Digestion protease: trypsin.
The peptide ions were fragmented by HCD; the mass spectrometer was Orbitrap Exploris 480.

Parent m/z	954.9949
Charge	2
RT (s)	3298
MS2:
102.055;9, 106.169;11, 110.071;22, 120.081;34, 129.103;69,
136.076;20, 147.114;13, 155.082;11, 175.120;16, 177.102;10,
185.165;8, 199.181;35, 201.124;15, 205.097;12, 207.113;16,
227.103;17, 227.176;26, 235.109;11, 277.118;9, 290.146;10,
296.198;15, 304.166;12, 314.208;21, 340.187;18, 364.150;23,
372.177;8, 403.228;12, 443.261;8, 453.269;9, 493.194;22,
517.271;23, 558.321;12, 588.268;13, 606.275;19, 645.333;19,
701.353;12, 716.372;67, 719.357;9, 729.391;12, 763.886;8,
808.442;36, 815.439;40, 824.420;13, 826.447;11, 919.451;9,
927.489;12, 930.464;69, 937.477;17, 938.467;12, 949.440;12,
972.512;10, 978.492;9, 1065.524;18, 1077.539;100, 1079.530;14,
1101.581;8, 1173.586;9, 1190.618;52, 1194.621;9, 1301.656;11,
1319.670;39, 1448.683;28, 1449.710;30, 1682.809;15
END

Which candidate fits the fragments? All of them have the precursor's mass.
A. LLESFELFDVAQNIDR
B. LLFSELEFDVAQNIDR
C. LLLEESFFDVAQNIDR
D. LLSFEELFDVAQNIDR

D, sequence LLSFEELFDVAQNIDR. The counts of b and y ions that match are 14 for A, 13 for B, 11 for C and 16 for D.

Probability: 0.99
Peaks accounted for: 175.120: y1; 290.146: y2; 403.228: y3; 517.271: y4; 645.333: y5; 716.372: y6; 815.439: y7; 930.464: y8; 1077.539: y9; 1190.618: y10; 1319.670: y11; 1448.683: y12; 1682.809: y14; 227.176: b2; 314.208: b3; 719.357: b6; 1173.586: y10-NH3; 1301.656: y11-H2O; 296.198: b3-H2O; 443.261: b4-H2O; 701.353: b6-H2O; 199.181: a2; 201.124: internal LS; 207.113: internal SF-CO; 235.109: internal SF; 277.118: internal FE; 364.150: internal SFE; 372.177: internal EEL; 493.194: internal SFEE; 102.055: imm E; 120.081: imm F